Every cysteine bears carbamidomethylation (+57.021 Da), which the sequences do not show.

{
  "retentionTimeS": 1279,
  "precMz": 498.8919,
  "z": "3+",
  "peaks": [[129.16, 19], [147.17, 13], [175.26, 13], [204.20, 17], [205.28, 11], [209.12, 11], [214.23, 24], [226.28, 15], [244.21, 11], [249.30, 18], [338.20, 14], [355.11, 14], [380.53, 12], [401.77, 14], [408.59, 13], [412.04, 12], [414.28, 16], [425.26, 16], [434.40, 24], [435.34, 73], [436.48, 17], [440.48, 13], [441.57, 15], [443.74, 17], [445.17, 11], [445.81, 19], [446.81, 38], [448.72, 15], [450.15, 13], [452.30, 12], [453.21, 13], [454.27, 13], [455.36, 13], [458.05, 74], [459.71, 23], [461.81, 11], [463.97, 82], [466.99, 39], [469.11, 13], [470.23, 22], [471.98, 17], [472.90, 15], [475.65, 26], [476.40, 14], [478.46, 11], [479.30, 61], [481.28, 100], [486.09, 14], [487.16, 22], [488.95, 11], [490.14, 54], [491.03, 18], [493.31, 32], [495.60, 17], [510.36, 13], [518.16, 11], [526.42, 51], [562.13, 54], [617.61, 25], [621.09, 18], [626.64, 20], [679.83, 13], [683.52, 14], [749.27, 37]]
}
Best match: ENEATTAEHNHNK
Confidence in the match: high
Also possible: nothing close
Modified residues: none
Calculated monoisotopic mass: 1493.6495 Da
Mass error: +2.9 ppm
Intensity explained: 17%
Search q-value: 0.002
Observed mass: 1493.654 Da
Residues whose order the peaks leave open: A7-N12
Ions assigned:
y1 147.17
y7++ 425.26
y8++ 475.65
y9++ 526.42
y10++ 562.13
y11++ 626.64
y12++ 683.52
b3-H2O 355.11
b2 or y2-NH3 244.21
parent-H2O+++ 493.31

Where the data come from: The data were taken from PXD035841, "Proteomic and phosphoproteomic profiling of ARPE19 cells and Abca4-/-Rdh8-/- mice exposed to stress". Organisms in this study: Homo sapiens and Mus musculus. The sample: genotype: Abca4-/-Rdh8-/- double knockout; material: retina. The peptides come from proteins digested with trypsin. Precursors were fragmented using HCD; instrument: Orbitrap Fusion Lumos. Low-resolution MS/MS; allow 0.5 m/z on fragment masses.